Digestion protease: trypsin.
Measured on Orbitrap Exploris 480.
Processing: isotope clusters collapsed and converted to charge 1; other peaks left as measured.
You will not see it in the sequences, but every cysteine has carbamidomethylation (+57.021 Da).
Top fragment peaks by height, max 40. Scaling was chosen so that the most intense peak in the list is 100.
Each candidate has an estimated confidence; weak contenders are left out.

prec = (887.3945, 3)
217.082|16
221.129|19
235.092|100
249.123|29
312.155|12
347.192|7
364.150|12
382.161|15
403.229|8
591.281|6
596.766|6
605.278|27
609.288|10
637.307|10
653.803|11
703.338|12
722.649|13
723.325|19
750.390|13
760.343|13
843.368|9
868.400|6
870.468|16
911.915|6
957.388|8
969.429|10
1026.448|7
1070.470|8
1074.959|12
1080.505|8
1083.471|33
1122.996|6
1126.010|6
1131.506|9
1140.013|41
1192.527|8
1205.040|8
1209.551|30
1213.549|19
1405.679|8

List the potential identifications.
NKEQHLSENEPVDTNSDNNLFTD (0.99)

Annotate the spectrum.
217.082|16 y2-H2O
221.129|19 internal FT-CO
235.092|100 y2
249.123|29 internal FT
312.155|12 internal PVD
347.192|7 ?
364.150|12 y3-H2O
382.161|15 y3
403.229|8 ?
591.281|6 y5-H2O
596.766|6 b10-NH3(2+)
605.278|27 b10(2+)
609.288|10 y5
637.307|10 b5
653.803|11 b11(2+)
703.338|12 b12(2+)
722.649|13 ?
723.325|19 y6
750.390|13 b6
760.343|13 ?
843.368|9 ?
868.400|6 b15(2+)
870.468|16 ?
911.915|6 b16(2+)
957.388|8 ?
969.429|10 b17(2+)
1026.448|7 b18(2+)
1070.470|8 ?
1074.959|12 b19-NH3(2+)
1080.505|8 b9
1083.471|33 b19(2+)
1122.996|6 ?
1126.010|6 ?
1131.506|9 b20-NH3(2+)
1140.013|41 b20(2+)
1192.527|8 b10-NH3
1205.040|8 b21-NH3(2+)
1209.551|30 b10
1213.549|19 b21(2+)
1405.679|8 b12

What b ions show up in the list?
b5, b6, b9, b10, b11, b12, b15, b16, b17, b18, b19, b20 and b21.

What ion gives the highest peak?
The ion observed at m/z 235.092 is y2. It represents the last 2 residues (TD), charge 1+.

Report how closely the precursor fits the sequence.
The deviation from the calculated m/z of 887.3951 is -0.6 ppm.